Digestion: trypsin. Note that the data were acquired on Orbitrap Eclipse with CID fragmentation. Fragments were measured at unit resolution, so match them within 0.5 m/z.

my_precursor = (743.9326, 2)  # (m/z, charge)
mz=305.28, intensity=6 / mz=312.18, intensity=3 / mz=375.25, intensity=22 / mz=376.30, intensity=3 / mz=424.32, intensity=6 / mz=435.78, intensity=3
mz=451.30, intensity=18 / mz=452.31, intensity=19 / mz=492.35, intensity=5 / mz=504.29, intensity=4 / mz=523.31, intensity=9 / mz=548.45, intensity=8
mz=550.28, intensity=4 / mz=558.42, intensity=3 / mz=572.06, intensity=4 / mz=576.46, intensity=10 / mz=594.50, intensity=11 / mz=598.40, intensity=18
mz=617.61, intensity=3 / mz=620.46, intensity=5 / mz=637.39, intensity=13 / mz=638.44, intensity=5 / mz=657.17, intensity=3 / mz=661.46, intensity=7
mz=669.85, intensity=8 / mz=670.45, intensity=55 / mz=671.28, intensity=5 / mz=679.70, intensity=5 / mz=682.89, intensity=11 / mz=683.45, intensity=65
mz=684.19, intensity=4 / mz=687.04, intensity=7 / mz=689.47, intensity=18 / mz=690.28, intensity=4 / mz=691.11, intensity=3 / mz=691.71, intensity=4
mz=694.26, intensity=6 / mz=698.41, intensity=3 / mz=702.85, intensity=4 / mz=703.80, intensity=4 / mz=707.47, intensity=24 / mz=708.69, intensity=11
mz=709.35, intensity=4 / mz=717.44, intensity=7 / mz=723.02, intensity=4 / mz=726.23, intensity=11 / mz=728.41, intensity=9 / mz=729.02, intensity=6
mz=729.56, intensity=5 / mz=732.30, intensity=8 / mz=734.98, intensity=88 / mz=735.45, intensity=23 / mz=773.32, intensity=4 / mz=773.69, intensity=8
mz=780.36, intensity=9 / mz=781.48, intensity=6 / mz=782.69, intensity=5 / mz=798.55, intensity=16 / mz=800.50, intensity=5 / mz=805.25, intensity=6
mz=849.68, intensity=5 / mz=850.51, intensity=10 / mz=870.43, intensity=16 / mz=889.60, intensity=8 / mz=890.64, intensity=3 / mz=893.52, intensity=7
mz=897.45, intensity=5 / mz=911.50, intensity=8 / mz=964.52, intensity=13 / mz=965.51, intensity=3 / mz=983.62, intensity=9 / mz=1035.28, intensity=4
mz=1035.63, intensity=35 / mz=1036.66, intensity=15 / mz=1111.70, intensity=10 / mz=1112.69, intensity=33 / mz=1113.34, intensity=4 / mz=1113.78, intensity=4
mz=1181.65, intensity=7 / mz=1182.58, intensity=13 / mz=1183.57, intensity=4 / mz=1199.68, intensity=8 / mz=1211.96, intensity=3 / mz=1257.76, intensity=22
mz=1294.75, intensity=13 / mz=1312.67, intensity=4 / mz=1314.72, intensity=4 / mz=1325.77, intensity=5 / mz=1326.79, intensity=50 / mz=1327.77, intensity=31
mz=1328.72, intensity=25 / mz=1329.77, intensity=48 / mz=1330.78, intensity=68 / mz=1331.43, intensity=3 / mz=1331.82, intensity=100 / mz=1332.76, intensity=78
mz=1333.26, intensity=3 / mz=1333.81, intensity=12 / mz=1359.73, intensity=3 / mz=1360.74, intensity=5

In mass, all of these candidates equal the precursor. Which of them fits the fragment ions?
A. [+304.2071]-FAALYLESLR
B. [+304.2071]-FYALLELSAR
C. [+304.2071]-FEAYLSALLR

Best fit: A
Matching the b and y ions to the spectrum gives 16 for A, 3 for B and 4 for C.

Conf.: confident, 99%
Labelled peaks: 375.25 is y3; 504.29 is y4; 780.36 is y6; 893.52 is y7; 964.52 is y8; 1035.63 is y9; 452.31 is b1; 523.31 is b2; 594.50 is b3; 707.47 is b4; 870.43 is b5; 983.62 is b6; 1112.69 is b7; 1199.68 is b8; 1312.67 is b9; 576.46 is b3-H2O; 689.47 is b4-H2O; 1181.65 is b8-H2O; 1294.75 is b9-H2O; 424.32 is a1; 734.98 is parent-H2O 2+; 376.30 is y3 13C; 690.28 is b4-H2O 13C; 1036.66 is y9 13C